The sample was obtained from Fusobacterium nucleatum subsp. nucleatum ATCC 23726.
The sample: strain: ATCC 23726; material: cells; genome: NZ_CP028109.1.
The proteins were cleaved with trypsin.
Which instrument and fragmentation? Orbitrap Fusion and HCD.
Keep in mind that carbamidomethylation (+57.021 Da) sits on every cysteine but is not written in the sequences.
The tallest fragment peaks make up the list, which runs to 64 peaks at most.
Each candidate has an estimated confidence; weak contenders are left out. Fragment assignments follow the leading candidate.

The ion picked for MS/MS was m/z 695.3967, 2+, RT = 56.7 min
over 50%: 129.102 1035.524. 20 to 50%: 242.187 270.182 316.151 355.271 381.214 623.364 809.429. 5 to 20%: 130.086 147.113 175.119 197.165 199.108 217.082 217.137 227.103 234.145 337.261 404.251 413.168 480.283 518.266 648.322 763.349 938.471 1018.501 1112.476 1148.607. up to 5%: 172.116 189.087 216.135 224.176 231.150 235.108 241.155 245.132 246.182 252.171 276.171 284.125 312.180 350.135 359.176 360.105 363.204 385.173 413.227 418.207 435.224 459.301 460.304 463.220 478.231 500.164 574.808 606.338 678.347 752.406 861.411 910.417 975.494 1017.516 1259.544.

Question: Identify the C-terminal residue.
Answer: Arginine, R.

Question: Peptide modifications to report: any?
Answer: The answer is no.

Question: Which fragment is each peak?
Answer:
  175.119 y1 +R
  312.180 y2 +H
  413.227 y3 +T
  623.364 y5 +PI
  752.406 y6 +E
  809.429 y7 +G
  938.471 y8 +E
  1035.524 y9 +P
  518.266 y9(2+)
  1148.607 y10 +L
  574.808 y10(2+)
  242.187 b2 +LK
  355.271 b3 +L
  606.338 y5-NH3
  1017.516 y9-H2O
  1018.501 y9-NH3
  224.176 b2-H2O
  337.261 b3-H2O
  480.283 b9-H2O(2+)
  199.108 internal PE-CO
  227.103 internal PE
  284.125 internal PEG
  413.168 internal PEGE

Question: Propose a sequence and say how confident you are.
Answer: LKLPEGEPITHR (99%)

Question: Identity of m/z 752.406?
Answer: What appears at m/z 752.406 is y6, namely the last 6 residues (EPITHR), charge 1+.

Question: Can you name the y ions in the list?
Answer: y1, y2, y3, y5, y6, y7, y8, y9 and y10.

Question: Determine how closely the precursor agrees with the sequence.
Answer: The expected m/z is 695.3961, making the error +0.9 ppm.